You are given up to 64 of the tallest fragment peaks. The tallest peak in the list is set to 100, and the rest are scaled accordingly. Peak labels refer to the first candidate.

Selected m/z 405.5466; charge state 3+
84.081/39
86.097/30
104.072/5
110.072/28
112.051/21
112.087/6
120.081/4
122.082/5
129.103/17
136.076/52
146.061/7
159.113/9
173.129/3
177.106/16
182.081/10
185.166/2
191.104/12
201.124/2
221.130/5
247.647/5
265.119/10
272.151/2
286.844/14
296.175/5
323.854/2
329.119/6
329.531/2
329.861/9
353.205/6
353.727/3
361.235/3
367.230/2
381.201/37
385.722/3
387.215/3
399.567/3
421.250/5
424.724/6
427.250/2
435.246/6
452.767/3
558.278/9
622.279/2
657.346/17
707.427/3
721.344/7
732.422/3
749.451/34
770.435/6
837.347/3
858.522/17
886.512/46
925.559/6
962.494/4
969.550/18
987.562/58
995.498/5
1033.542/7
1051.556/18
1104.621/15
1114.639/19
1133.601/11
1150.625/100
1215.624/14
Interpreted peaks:
m/z 86.097: imm. L/I
m/z 110.072: imm. H
m/z 112.087: imm. R-NH3
m/z 136.076: imm. Y
m/z 182.081: y1
m/z 191.104: b3^2+
m/z 247.647: b4^2+
m/z 265.119: y2-CH4SO
m/z 329.119: y2
m/z 353.205: a3
m/z 381.201: b3
m/z 435.246: b7-NH3^2+
m/z 558.278: y4-CH4SO
m/z 622.279: y4
m/z 657.346: y5-CH4SO
m/z 721.344: y5
m/z 732.422: b6-NH3
m/z 749.451: b6
m/z 770.435: y6-CH4SO
m/z 858.522: a7
m/z 886.512: b7
m/z 969.550: b8-CH4SO
m/z 1033.542: b8
Top hit: RSHLVRHM[Oxidation]Y, probability 99%
Modified residues: oxidation on M8 | Elemental formula: C52H83N19O13S | Backbone bonds with an ion: 6 of 8 | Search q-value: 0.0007 | From protein: Zinc finger protein 319 (ZNF319, Q9P2F9) | Residues: 270-278 | Protein's organism: Homo sapiens

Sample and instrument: Sample origin: Homo sapiens. Recorded for this sample: extract: MHC class I immunoprecipitated peptides. The peptides were not produced by a protease digestion step. Instrument used: orbitrap.